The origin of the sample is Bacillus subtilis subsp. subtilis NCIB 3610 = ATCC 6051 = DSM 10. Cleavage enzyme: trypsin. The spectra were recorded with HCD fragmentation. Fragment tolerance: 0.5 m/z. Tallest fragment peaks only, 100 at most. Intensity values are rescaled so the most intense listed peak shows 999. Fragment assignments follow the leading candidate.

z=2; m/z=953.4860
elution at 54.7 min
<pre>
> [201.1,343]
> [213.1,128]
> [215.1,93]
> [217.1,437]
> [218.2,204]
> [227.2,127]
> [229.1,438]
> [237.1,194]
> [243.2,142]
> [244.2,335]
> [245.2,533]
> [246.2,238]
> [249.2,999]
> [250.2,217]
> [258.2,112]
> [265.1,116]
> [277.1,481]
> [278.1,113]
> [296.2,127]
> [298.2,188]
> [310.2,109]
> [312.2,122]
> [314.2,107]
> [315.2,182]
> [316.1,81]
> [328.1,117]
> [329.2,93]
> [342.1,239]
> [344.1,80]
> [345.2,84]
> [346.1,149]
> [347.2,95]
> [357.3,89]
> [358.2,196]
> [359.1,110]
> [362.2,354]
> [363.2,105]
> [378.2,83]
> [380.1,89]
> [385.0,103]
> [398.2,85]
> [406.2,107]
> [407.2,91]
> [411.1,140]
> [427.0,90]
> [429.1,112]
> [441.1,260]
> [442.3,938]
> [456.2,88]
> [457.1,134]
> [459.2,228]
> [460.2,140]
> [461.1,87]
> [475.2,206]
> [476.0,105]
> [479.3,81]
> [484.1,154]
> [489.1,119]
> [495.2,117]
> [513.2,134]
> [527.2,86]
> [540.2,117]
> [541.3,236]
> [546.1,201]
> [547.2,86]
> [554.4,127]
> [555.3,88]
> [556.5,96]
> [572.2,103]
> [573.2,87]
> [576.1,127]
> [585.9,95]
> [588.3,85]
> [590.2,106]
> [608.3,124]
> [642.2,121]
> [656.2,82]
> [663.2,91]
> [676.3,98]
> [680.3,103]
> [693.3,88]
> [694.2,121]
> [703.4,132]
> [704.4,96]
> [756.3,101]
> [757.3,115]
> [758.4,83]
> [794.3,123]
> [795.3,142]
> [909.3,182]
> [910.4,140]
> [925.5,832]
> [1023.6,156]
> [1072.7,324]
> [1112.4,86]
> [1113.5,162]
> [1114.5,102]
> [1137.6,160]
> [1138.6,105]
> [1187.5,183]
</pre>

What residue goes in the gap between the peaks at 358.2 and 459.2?
The observed gap, 101.0, agrees with the residue mass of threonine (T), 101.0.

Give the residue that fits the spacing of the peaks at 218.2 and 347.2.
The two peaks differ by 129.0; this matches glutamate (E), residue mass 129.0.

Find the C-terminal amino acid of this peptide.
K, lysine.

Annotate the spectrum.
218.2 (y2 +AK); 347.2 (y3 +E); 245.2 (b2 +PF); 358.2 (b3 +L); 459.2 (b4 +T); 572.2 (b5 +L); 703.4 (b6 +M); 1187.5 (b10); 201.1 (y2-NH3); 554.4 (b5-H2O); 217.1 (a2)

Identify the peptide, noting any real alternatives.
{"PFLTLMLQDQSGDIEAK": "99%"}

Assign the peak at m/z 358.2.
m/z 358.2 is assigned as b3, that is, the first 3 residues (PFL), charge 1+.

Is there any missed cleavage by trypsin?
Missed sites: 0.

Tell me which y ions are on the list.
y2 and y3.